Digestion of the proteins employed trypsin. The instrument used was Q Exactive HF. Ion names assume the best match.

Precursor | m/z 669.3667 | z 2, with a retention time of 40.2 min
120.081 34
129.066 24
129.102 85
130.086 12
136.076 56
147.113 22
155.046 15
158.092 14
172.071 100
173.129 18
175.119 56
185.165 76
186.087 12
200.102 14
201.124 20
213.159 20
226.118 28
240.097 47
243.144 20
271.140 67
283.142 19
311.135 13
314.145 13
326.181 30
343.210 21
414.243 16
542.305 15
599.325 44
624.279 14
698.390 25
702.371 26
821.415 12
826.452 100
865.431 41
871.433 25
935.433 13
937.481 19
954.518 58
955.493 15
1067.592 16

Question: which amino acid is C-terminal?
R, arginine.

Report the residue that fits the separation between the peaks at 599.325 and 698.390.
The spacing of 99.065 matches valine (V), whose residue mass is 99.068.

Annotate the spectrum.
175.119 [y1], 343.210 [y3], 414.243 [y4], 542.305 [y5], 599.325 [y6], 698.390 [y7], 826.452 [y9], 954.518 [y10], 1067.592 [y11], 172.071 [b2], 271.140 [b3], 158.092 [y1-NH3], 326.181 [y3-NH3], 937.481 [y10-NH3], 155.046 [b2-NH3], 243.144 [a3], 129.066 [GA internal], 185.165 [VL-CO internal], 186.087 [QG internal], 200.102 [QA internal], 213.159 [VL internal]

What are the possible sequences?
GNVLQGAVGQAPAR
Match probability: 99%
Other possibilities: -

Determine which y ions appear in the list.
y1, y3, y4, y5, y6, y7, y9, y10 and y11.